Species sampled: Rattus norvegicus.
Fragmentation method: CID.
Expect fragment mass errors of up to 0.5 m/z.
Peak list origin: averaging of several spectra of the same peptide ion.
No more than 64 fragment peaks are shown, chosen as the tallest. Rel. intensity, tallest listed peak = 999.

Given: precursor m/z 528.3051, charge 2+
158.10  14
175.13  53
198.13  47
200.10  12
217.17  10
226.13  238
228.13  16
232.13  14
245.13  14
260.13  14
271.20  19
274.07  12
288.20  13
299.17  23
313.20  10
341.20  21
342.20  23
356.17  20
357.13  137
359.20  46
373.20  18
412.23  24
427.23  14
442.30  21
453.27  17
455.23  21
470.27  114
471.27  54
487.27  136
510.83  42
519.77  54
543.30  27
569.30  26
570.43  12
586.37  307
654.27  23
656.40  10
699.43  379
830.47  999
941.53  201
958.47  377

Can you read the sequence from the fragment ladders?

The neutral mass calculated from the precursor m/z 528.3051 and charge 2+ is 1054.596 Da.

y ladder, read from the C-terminal end, beginning with water plus a proton (19.018):
y1 175.13: +156.11 = R
y2 288.20: +113.07 = L/I
y3 359.20: +71.00 = A
y4 487.27: +128.07 = K/Q
y5 586.37: +99.10 = V
y6 699.43: +113.06 = L/I
y7 830.47: +131.04 = M
y8 958.47: +128.00 = K/Q
Delta mass, final y ion to intact peptide (MH+): 97.13 = P

The b-ion series, read from the N-terminus, with a start of 1.007 (one proton):
b2 226.13: +225.12 = a gap consistent with K/Q + P
b3 357.13: +131.00 = M
b4 470.27: +113.14 = L/I

The matched sequence, PQMIVQAIR, has a theoretical mass of 1054.596 Da. The steps do not tell L from I or K from Q, so the letters chosen there are not shown by the ladders.

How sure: 99%
Ion assignments: y(7) at 830.47, y(6) at 699.43, y(8) at 958.47, y(5) at 586.37, b(2) at 226.13, y(8)-NH3 at 941.53, b(3) at 357.13, y(4) at 487.27, b(4) at 470.27, y(1) at 175.13, a(2) at 198.13, y(3) at 359.20, y(3)-NH3 at 342.20, y(3)-H2O at 341.20, a(4) at 442.30, y(2) at 288.20